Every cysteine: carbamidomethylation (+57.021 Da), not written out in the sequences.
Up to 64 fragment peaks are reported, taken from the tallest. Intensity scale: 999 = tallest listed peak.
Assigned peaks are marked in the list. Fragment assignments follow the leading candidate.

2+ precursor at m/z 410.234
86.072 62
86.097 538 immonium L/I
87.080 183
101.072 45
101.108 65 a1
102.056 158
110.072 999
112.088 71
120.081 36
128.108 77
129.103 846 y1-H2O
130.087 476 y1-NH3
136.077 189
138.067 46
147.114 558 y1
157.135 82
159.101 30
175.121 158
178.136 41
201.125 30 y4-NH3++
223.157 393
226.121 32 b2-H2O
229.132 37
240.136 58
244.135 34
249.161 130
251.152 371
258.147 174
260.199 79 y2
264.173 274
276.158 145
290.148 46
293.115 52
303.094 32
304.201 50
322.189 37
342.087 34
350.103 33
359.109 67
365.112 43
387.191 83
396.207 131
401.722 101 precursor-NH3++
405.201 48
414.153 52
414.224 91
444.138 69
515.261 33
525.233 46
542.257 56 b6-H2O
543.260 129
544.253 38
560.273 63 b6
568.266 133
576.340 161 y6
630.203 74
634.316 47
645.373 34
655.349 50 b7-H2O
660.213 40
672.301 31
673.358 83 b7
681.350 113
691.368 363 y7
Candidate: KDGTGTIK (prob. 0.95)
Mods: none
Monoisotopic mass: 818.4498 Da
Share of listed intensity explained: 39%
Bonds covered: 4 of 7
Residues the ladder does not order: G3-T6

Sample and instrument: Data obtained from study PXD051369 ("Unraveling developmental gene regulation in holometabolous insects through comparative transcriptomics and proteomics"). Organism of origin: Bombyx mori. Conditions of this sample: material: whole animal; time: egg, freshly laid (white); stage: egg. Protease: trypsin. Fragment spectra were generated by HCD and measured on Orbitrap Exploris 480.